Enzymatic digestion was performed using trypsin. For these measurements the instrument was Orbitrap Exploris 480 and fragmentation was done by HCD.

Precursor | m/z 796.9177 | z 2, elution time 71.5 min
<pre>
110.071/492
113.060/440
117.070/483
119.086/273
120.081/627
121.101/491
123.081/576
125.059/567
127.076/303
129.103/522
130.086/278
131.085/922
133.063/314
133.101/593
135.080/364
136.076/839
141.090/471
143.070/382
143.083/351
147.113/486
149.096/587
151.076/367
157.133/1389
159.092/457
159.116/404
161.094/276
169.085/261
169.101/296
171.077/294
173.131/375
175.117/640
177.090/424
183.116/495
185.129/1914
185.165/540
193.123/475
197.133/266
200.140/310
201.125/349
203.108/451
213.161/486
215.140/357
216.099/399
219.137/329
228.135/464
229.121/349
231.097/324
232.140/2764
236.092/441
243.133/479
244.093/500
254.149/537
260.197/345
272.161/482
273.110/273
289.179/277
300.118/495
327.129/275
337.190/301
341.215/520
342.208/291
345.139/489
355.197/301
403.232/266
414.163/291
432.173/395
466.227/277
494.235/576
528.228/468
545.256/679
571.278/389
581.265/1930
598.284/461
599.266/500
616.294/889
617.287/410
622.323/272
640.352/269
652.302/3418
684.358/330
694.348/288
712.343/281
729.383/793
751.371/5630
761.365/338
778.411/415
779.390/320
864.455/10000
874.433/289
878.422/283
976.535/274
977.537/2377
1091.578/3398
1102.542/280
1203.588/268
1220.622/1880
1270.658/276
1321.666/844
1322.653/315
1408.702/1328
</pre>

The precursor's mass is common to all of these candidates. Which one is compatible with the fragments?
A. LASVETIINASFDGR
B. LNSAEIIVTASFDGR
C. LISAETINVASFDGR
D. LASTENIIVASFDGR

D fits best.

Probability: 0.99
Fragment assignments: 120.081 -> imm. F, 157.133 -> a2, 175.117 -> y1, 185.129 -> b2, 185.165 -> int. IV-CO, 200.140 -> int. NI-CO, 213.161 -> int. IV, 216.099 -> int. EN-CO, 228.135 -> int. NI, 231.097 -> int. TE, 232.140 -> y2, 244.093 -> int. EN, 254.149 -> b3-H2O, 272.161 -> b3, 327.129 -> int. TEN-H2O, 341.215 -> int. NII, 345.139 -> int. TEN, 355.197 -> b4-H2O, 432.173 -> int. STEN, 494.235 -> y4, 581.265 -> y5, 598.284 -> b6-H2O, 599.266 -> b6-NH3, 616.294 -> b6, 652.302 -> y6, 712.343 -> b7-NH3, 729.383 -> b7, 751.371 -> y7, 864.455 -> y8, 977.537 -> y9, 1091.578 -> y10, 1203.588 -> y11-NH3, 1220.622 -> y11, 1321.666 -> y12, 1408.702 -> y13